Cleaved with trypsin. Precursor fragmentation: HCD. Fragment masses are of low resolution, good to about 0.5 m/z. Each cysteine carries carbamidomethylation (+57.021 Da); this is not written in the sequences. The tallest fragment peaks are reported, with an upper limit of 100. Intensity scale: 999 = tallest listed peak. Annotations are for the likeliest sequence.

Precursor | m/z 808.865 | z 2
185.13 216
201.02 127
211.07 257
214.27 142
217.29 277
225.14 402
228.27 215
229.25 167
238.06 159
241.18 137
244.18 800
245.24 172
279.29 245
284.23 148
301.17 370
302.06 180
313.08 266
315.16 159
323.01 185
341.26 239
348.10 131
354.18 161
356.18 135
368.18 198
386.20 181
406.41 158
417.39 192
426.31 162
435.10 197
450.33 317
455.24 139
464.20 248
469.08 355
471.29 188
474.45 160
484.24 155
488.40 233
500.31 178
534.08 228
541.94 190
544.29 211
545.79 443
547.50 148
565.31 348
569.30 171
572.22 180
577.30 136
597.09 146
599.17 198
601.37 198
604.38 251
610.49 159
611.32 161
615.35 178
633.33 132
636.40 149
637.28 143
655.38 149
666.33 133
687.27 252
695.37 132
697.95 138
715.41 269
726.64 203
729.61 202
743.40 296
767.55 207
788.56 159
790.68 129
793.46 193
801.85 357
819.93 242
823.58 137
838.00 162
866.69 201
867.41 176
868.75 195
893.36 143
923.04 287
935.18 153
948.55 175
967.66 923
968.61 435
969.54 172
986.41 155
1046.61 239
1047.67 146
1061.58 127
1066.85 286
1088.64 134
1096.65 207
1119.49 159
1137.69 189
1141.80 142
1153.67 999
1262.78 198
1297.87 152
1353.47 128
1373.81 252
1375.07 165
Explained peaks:
450.33: y4
565.31: y5 +D
636.40: y6 +A
767.55: y7 +M
967.66: y9 +SL
1153.67: y11 +SV
1373.81: y13 +GY
244.18: b2 +DQ
301.17: b3 +G
464.20: b4 +Y
284.23: b3-NH3
633.33: b6-NH3
968.61: y9+i
ID: DQGYSVSLMADSTSR
Confidence: confident
Modifications: none | Chemical formula: C65H105N19O27S | Calculated mass: 1615.7148 Da | Bonds covered: 8 of 14 | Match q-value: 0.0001 | Protein: V-type ATP synthase alpha chain (atpA, Q9RWG8) | Residues: 318-332 | Organism: Deinococcus radiodurans | Neutral mass: 1615.715 Da